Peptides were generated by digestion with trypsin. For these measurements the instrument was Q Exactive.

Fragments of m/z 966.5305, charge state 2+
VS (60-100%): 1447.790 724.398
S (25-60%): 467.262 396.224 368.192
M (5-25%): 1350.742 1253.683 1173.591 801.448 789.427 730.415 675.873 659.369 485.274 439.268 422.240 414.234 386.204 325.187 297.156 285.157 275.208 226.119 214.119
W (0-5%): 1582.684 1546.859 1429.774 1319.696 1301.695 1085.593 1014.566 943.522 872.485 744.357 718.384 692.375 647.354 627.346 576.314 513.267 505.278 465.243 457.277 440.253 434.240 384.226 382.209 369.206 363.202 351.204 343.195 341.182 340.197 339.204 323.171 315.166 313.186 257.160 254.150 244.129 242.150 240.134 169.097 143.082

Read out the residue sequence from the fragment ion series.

For precursor m/z 966.5305 and charge 2+: neutral mass 1931.046 Da.

y series, read from the C-terminus, beginning at water plus a proton (19.018):
y2 275.208: +256.190 = a mass that would fit K + K
y? 659.369: +384.161 = a gap of unknown composition
y? 730.415: +71.046 = A
y? 801.448: +71.033 = A
y? 872.485: +71.037 = A
y? 943.522: +71.037 = A
y? 1014.566: +71.044 = A
y? 1085.593: +71.027 = A
y? 1253.683: +168.090 = a gap consistent with A + P
y? 1350.742: +97.059 = P
y? 1447.790: +97.048 = P
y? 1546.859: +99.069 = V
What is left from the last y ion to MH+: 385.19 = a gap of unknown composition

From the N-terminus, the b series, with one proton (1.007) as its origin:
b2 143.082: +142.075 = a mass that would fit A + A
b3 214.119: +71.037 = A
b4 285.157: +71.038 = A
b5 386.204: +101.047 = T
b6 485.274: +99.070 = V

Result: <142.075>AATVPP<168.090>AAAAAA<384.161><256.190>, incomplete where a mass is shown.

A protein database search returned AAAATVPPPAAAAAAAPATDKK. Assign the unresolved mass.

- AA: calculated 142.074, observed 142.075
- PA: calculated 168.090, observed 168.090
- PATD: calculated 384.164, observed 384.161
- KK: calculated 256.190, observed 256.190
The whole peptide comes to 1931.048 Da, against 1931.046 measured.

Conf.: 99%
Ions assigned: 143.08 [b2], 169.10 [PA internal], 214.12 [b3], 240.13 [PAA internal], 244.13 [DK internal], 257.16 [a4], 275.21 [y2], 285.16 [b4], 315.17 [AAAT internal], 341.18 [APAT internal], 363.20 [PPPA internal], 368.19 [b5-H2O], 382.21 [PAAAA internal], 386.20 [b5], 434.24 [PPPAA internal], 457.28 [a6], 467.26 [b6-H2O], 485.27 [b6], 505.28 [PPPAAA internal], 513.27 [PATDK internal], 627.35 [y14²⁺], 659.37 [y6], 675.87 [y15²⁺], 724.40 [y16²⁺], 730.42 [y7], 801.45 [y8], 872.49 [y9], 943.52 [y10], 1014.57 [y11], 1085.59 [y12], 1253.68 [y14], 1350.74 [y15], 1429.77 [y16-H2O], 1447.79 [y16], 1546.86 [y17]